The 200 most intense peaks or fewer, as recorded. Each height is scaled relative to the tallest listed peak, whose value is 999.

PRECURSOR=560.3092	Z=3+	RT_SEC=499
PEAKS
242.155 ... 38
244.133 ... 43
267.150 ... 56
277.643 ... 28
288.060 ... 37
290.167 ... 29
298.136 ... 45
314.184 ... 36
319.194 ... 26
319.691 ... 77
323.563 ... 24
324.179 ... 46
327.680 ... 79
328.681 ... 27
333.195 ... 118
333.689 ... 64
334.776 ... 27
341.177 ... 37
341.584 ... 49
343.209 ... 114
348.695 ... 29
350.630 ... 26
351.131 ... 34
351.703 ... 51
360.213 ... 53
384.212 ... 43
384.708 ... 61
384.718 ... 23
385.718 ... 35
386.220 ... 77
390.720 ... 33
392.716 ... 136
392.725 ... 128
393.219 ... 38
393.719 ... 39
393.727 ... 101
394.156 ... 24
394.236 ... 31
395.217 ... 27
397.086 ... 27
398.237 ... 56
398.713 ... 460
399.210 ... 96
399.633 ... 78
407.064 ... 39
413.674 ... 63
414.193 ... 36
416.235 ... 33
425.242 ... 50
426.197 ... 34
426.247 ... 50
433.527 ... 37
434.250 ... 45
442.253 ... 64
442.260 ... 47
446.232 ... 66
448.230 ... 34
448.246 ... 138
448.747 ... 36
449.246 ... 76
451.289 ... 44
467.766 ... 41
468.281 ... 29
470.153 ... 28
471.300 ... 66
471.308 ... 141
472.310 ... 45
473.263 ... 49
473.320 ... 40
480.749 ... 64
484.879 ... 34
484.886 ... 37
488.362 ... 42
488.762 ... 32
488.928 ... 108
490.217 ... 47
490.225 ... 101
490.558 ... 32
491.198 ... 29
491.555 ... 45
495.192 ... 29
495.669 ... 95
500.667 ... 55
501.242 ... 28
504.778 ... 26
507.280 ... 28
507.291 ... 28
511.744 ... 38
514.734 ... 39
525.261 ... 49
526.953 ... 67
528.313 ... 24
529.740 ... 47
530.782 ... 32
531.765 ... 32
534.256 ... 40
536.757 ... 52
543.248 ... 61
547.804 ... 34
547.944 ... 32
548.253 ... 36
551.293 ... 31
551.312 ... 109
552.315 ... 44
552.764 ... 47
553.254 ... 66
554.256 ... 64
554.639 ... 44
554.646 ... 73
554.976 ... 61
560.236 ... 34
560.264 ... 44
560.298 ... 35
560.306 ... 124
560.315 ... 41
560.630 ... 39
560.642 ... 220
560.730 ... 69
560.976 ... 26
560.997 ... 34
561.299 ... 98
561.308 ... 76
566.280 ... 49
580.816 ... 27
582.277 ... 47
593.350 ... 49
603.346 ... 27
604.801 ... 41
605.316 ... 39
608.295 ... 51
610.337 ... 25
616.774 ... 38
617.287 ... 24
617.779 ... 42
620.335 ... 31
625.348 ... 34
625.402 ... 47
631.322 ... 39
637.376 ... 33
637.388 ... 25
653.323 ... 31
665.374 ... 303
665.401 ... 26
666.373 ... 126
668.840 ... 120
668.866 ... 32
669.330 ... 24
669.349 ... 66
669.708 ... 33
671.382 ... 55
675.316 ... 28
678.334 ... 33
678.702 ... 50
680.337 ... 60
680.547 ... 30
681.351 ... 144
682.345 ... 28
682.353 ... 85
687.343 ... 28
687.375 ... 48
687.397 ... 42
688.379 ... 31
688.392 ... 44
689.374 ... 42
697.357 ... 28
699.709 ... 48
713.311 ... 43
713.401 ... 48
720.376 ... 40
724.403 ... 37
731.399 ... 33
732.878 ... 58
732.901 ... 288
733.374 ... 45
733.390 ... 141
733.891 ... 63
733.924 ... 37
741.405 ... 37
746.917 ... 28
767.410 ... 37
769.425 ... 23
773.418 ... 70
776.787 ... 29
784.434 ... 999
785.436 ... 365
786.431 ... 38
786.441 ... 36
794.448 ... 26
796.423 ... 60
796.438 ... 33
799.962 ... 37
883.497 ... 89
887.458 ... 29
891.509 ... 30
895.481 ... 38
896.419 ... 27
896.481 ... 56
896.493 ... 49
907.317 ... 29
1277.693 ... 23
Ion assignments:
- y3 +PRA, 343.209
- y6 +TDK, 687.375
- y7 +P, 784.434
- y7²⁺, 392.716
- y8 +V, 883.497
- y8²⁺, 442.253
- y13²⁺, 668.840
- y13³⁺, 446.232
- y14²⁺ +K, 732.901
- y14³⁺, 488.928
- b5, 471.300
- b6 +G, 528.313
- b7 +H, 665.374
- b7²⁺, 333.195
- b8 +M, 796.423
- b8²⁺, 398.713
- b9 +V, 895.481
- b9²⁺, 448.246
- b12²⁺ +PTD, 604.801
- b13²⁺ +K, 668.866
- y7-NH3, 767.410
- y7-NH3²⁺, 384.212
- y12-H2O²⁺, 631.322
- b7-H2O²⁺, 324.179
- a7, 637.376
- parent-NH3³⁺, 554.639
- parent³⁺, 560.306
- internal-KGAG, 314.184
- y7-NH3²⁺ isotope, 384.718
- y7²⁺ isotope, 393.219
- y7²⁺ 2nd isotope, 393.719
- b9²⁺ isotope, 448.747
- parent-NH3³⁺ isotope, 554.976
- parent³⁺ isotope, 560.642
- parent³⁺ 2nd isotope, 560.976
- b7 isotope, 666.373
- y6 isotope, 688.379
- y7 isotope, 785.436
- y7 2nd isotope, 786.441
Leading candidate: TIKGAGHMVPTDKPRA
Confidence in the match: 99%
Molecular formula: C72H123N23O21S; Theoretical neutral mass: 1677.8985 Da; Error: +4.3 ppm; Explained intensity: 39%; Bonds covered: 10 of 15; Protein match: Lysosomal protective protein (Ctsa, P16675); Protein positions: 445-460; Organism: Mus musculus; Observed mass: 1677.906 Da

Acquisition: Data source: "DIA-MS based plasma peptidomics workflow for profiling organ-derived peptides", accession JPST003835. The sample was taken from Mus musculus. Recorded for this sample: material: muscle; extract: endogenous peptide extract. The samples were not digested with a protease. Data were collected on timsTOF HT.